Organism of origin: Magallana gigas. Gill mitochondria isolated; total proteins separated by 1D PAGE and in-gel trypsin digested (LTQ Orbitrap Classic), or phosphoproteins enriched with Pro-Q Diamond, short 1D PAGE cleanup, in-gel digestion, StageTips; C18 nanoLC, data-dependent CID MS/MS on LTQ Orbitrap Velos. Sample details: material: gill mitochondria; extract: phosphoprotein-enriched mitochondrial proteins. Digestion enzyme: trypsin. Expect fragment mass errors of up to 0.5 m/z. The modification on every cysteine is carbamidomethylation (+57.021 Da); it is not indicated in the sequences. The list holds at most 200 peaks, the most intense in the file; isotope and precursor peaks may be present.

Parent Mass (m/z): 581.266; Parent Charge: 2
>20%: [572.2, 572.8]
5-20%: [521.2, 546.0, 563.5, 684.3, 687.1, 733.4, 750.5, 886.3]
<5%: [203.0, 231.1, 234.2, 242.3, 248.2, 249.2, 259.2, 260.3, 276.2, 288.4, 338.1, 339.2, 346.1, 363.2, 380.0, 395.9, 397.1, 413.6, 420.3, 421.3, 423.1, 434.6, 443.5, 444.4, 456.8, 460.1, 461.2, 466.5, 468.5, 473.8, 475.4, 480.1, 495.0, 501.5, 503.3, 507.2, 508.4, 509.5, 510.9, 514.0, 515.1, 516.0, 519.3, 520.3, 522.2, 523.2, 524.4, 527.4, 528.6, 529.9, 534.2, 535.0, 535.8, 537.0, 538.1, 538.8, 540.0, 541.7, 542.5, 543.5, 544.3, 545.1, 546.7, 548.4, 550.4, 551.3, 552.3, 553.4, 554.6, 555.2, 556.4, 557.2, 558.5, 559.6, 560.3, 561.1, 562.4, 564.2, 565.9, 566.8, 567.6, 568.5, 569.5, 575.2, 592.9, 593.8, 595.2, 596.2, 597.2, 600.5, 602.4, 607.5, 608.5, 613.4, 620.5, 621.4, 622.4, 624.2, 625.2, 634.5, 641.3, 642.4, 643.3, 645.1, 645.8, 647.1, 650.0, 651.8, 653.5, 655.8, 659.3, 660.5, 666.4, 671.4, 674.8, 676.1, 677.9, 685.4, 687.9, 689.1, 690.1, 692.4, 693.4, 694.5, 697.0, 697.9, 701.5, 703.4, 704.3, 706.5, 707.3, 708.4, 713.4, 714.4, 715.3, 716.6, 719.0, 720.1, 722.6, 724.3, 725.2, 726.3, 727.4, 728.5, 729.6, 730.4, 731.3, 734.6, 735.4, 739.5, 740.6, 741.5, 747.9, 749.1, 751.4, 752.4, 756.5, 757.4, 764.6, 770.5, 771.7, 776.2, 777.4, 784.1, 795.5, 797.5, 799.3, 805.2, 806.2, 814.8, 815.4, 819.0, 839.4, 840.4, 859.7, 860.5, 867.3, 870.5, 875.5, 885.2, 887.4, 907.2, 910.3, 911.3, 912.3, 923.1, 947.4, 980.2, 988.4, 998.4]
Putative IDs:
  QFSDYTCLK	0.99
Modified residues: only the fixed ones; Chemical formula: C51H76N12O17S; Matched intensity: 38%; Cleavages seen: 5 of 8; Measured neutral mass: 1160.517 Da; Residues the ladder does not order: Q1-F2, C7-K9
Fragment annotation: y3 = 420.3; y3 M+1 = 421.3; b4-NH3 = 461.2; y4 = 521.2; y4 M+1 = 522.2; precursor-H2O^2 = 572.2; b5-NH3 = 624.2; b5-NH3 M+1 = 625.2; y5 = 684.3; y5 M+1 = 685.4; b6-NH3 = 725.2; b6-NH3 M+1 = 726.3; y6 = 799.3; y7 = 886.3; y7 M+1 = 887.4